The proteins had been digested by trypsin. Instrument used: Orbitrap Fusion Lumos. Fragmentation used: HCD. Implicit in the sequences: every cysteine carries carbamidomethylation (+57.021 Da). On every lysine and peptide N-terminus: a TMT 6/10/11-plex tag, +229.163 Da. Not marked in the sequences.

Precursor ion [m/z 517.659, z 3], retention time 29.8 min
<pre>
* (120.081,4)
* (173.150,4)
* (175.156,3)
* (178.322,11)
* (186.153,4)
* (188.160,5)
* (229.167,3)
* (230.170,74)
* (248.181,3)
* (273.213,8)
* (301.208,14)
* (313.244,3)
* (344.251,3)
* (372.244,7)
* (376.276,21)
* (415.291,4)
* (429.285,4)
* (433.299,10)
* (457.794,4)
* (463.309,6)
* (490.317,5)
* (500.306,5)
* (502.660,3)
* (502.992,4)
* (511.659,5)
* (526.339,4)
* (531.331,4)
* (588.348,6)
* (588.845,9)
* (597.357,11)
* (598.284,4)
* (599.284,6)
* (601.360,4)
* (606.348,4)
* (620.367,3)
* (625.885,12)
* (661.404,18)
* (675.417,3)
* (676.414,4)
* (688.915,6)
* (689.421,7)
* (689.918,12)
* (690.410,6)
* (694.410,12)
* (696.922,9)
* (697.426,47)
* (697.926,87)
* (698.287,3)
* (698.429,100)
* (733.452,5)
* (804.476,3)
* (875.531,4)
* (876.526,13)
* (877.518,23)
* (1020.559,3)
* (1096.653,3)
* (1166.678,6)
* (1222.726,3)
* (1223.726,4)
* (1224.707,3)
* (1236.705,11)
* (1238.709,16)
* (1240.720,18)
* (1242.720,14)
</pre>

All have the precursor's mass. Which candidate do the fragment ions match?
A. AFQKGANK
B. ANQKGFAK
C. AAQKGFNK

C. Matching the b and y ions to the spectrum gives 6 for A, 4 for B and 12 for C.

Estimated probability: 99%
Annotated peaks: [(120.081, "immonium F"), (230.170, "tag ion"), (273.213, "a1"), (301.208, "b1"), (344.251, "a2"), (372.244, "b2"), (376.276, "y1"), (429.285, "b4 2+"), (457.794, "b5 2+"), (490.317, "y2"), (500.306, "b3"), (511.659, "p-H2O 3+"), (526.339, "y5 2+"), (531.331, "b6 2+"), (588.348, "b7 2+"), (588.845, "b7 2+ isotope"), (620.367, "y3-NH3"), (625.885, "y7 2+"), (694.410, "y4")]